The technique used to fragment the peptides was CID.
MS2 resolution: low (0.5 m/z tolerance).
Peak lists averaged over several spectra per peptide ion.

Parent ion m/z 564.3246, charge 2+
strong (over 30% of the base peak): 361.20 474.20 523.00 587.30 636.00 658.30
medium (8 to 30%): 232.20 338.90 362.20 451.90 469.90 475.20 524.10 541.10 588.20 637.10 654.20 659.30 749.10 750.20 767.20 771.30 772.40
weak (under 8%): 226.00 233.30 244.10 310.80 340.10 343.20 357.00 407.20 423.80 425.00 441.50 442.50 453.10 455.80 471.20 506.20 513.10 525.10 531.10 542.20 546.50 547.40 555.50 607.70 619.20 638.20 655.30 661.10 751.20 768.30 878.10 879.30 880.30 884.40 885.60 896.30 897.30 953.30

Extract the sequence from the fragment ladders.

Precursor m/z 564.3246, charge 2+, neutral mass 1126.635 Da.

y ions: C-terminus first, starting mass water plus a proton (19.018):
y2 232.20: +213.18 = a gap that fits G + R, or N + V (order open)
y3 361.20: +129.00 = E
y4 474.20: +113.00 = L/I
y5 587.30: +113.10 = L/I
y6 658.30: +71.00 = A
y7 771.30: +113.00 = L/I
y8 884.40: +113.10 = L/I
Last y ion to whole peptide (MH+): 243.24 = a gap that fits D + K/Q, or E + N, or G + W, or R + S (order open)

b ions read from the N-terminal end; the starting point is a proton (1.007):
b2 244.10: +243.09 = a gap that fits D + K/Q, or E + N, or G + W, or R + S (order open)
b3 357.00: +112.90 = L/I
b4 469.90: +112.90 = L/I
b5 541.10: +71.20 = A
b6 654.20: +113.10 = L/I
b7 767.20: +113.00 = L/I
b8 896.30: +129.10 = E
Subtract the last b ion from the whole peptide (MH+, less water): 213.33 = a gap that fits G + R, or N + V (order open)

These steps get as far as <243.09>LLALLE<213.18>, leaving the gaps open. Leu and Ile weigh the same, so both are written L.

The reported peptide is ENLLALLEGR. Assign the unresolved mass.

243.09 Da is EN, whose residues add up to 243.086.
213.18 Da is GR, whose residues add up to 213.123.
Whole peptide: calculated 1126.635 Da, measured 1126.635.

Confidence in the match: confident, 99%
Peak labels:
232.20,y2
361.20,y3
474.20,y4
587.30,y5
658.30,y6
771.30,y7
884.40,y8
244.10,b2
357.00,b3
469.90,b4
541.10,b5
654.20,b6
767.20,b7
896.30,b8
226.00,b2-H2O
338.90,b3-H2O
451.90,b4-H2O
523.00,b5-H2O
749.10,b7-H2O
362.20,y3 iso1
475.20,y4 iso1
542.20,b5 iso1
588.20,y5 iso1
655.30,b6 iso1
659.30,y6 iso1
768.30,b7 iso1
772.40,y7 iso1
885.60,y8 iso1
897.30,b8 iso1